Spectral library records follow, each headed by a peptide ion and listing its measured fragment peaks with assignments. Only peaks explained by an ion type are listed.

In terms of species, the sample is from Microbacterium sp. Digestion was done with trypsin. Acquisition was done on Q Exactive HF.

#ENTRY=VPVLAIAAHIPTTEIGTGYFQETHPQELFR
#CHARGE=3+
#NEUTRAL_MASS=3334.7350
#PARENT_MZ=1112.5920
| 251.149 | 74 | [int(HI)],
| 296.198 | 167 | [b3],
| 310.213 | 220 | [int(PVL)],
| 322.188 | 239 | [y2],
| 381.249 | 248 | [int(PVLA)],
| 393.225 | 195 | [int(IAAH)],
| 409.284 | 176 | [b4],
| 429.201 | 53 | [int(PTTE)],
| 435.272 | 53 | [y3],
| 480.316 | 304 | [b5],
| 494.335 | 218 | [int(PVLAI)],
| 593.401 | 205 | [b6],
| 664.445 | 83 | [b7],
| 735.478 | 231 | [b8],
| 789.426 | 999 | [y6],
| 844.540 | 60 | [a9],
| 872.529 | 382 | [b9],
| 926.483 | 286 | [y7],
| 985.622 | 553 | [b10],
| 1027.532 | 265 | [y8],
| 1156.579 | 166 | [y9],
| 1284.650 | 175 | [y10],
| 1413.816 | 72 | [b14],
| 1431.710 | 216 | [y11],
| 1526.895 | 55 | [b15],
| 1527.895 | 58 | [b15 isotope],
| 1594.775 | 72 | [y12],
| 1651.784 | 138 | [y13],
| 1809.844 | 210 | [y15],
| 2351.144 | 163 | [y20]
$$$$
Conf.: high, 90%

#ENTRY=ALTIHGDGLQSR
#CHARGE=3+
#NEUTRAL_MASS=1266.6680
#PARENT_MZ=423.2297
| 101.071 | 66 | [immonium Q],
| 110.072 | 755 | [immonium H],
| 112.087 | 19 | [immonium R-NH3],
| 157.134 | 999 | [a2],
| 158.092 | 39 | [y1-NH3],
| 175.119 | 131 | [y1],
| 185.129 | 183 | [b2],
| 187.144 | 318 | [int(LT-CO)],
| 195.088 | 93 | [int(HG)],
| 197.129 | 17 | [int(LT-H2O)],
| 215.140 | 26 | [int(LT)],
| 245.123 | 12 | [y2-NH3],
| 251.150 | 43 | [int(IH)],
| 262.151 | 80 | [y2],
| 310.114 | 20 | [int(HGD)],
| 334.188 | 40 | [int(TIH-H2O)],
| 352.199 | 108 | [int(TIH)],
| 372.201 | 19 | [y3-H2O],
| 373.184 | 20 | [y3-NH3],
| 390.210 | 133 | [y3],
| 435.216 | 96 | [y8++],
| 560.314 | 204 | [y5],
| 675.344 | 57 | [y6],
| 714.348 | 15 | [y7-H2O],
| 732.364 | 467 | [y7],
| 869.425 | 203 | [y8]
$$$$
Conf.: very high, 99%

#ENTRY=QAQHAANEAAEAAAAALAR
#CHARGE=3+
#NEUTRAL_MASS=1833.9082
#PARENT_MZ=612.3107
| 158.093 | 76 | [y1-NH3],
| 172.108 | 84 | [a2],
| 175.119 | 678 | [y1],
| 214.118 | 95 | [int(AAA)],
| 229.130 | 176 | [y2-NH3],
| 246.157 | 178 | [y2],
| 272.123 | 285 | [int(EAA)],
| 285.155 | 85 | [int(AAAA)],
| 315.131 | 100 | [int(ANE)],
| 359.240 | 198 | [y3],
| 430.278 | 546 | [y4],
| 501.316 | 853 | [y5],
| 519.231 | 77 | [b5-NH3],
| 572.360 | 894 | [y6],
| 590.274 | 233 | [b6-NH3],
| 643.390 | 999 | [y7],
| 714.428 | 724 | [y8],
| 833.361 | 240 | [b8-NH3],
| 843.474 | 489 | [y9],
| 903.402 | 76 | [b9-H2O],
| 904.396 | 101 | [b9-NH3],
| 914.508 | 318 | [y10],
| 921.418 | 293 | [b9],
| 975.437 | 108 | [b10-NH3],
| 992.445 | 174 | [b10]
$$$$
Conf.: very high, 99%